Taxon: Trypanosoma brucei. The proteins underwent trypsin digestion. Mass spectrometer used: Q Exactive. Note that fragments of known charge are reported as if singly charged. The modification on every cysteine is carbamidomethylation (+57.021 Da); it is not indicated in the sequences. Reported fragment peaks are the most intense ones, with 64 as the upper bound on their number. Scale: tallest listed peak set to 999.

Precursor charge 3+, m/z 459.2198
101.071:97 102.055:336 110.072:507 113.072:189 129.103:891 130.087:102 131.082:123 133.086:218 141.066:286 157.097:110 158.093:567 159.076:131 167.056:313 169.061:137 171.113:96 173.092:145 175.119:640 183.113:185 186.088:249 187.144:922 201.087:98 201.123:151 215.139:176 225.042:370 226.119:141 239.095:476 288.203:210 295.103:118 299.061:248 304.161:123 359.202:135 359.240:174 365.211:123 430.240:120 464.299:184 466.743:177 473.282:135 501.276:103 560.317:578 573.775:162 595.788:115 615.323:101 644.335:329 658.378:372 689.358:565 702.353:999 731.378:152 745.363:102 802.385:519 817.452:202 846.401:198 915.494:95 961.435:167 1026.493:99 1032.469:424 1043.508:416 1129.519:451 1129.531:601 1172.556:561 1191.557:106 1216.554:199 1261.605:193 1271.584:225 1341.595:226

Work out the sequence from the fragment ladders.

The precursor has m/z 459.2198 and charge 3+, which gives a neutral mass of 1374.638 Da.

y series | from C-terminus | start H2O + H+ (19.018):
y1 175.119: +156.101 = R
y2 288.203: +113.084 = L/I
y3 359.240: +71.037 = A
y4 473.282: +114.042 = N
y5 560.317: +87.035 = S
y6 689.358: +129.041 = E
y7 817.452: +128.094 = K
y? 1261.605: +444.153 = a gap (residues unknown)
From the final y ion to the whole peptide (MH+): 114.04 = N

These steps get as far as N<444.153>KESNALR, leaving the gaps open. L = Leu or Ile.

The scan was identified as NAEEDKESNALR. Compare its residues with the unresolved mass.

444.153: AEED, 444.149 by calculation
Whole peptide: calculated 1374.638 Da, measured 1374.638.

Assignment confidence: almost certain, 99%
Peaks accounted for:
- y1, 175.12
- y2, 288.20
- y3, 359.24
- y4, 473.28
- y5, 560.32
- y6, 689.36
- y7, 817.45
- y8++, 466.74
- y10++, 595.79
- y11, 1261.61
- b2, 186.09
- y9-H2O, 1043.51
- y10-H2O, 1172.56
- b2-NH3, 169.06
- a2, 158.09
- Imm-E, 102.06